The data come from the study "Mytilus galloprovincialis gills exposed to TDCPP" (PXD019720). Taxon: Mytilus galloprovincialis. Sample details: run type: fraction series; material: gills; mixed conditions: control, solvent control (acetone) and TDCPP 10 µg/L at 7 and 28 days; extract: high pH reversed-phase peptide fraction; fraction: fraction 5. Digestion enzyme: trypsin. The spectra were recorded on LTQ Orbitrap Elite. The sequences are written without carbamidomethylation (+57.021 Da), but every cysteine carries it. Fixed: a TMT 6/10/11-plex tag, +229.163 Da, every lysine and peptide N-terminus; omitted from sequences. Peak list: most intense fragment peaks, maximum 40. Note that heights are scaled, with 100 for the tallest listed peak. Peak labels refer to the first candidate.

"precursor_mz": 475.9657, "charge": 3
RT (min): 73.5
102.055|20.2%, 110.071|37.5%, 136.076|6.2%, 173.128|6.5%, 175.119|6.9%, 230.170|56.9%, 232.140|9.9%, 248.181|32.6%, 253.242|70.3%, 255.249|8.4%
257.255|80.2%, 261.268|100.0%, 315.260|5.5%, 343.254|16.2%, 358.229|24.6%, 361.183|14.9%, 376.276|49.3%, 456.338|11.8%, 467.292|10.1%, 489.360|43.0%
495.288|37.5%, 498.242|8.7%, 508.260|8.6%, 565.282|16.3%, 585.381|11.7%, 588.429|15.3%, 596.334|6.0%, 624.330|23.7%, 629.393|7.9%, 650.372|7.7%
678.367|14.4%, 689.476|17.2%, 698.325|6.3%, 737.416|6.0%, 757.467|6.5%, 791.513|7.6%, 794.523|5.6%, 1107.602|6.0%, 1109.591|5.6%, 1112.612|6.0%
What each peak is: {"E immonium": 102.055, "H immonium": 110.071, "intact tag": 230.170, "b1": 358.229, "y1": 376.276, "a2": 467.292, "y2": 489.360, "b2": 495.288, "y3": 588.429, "a3": 596.334, "b3": 624.330, "y4": 689.476, "b4": 737.416}
Matches:
  QHELTVIK (confident, 99%)
Modified residues: only the fixed ones; Calculated mass: 1424.8757 Da; Share of listed intensity explained: 42%; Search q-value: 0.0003; Species: Mytilus galloprovincialis; Precursor neutral mass: 1424.875 Da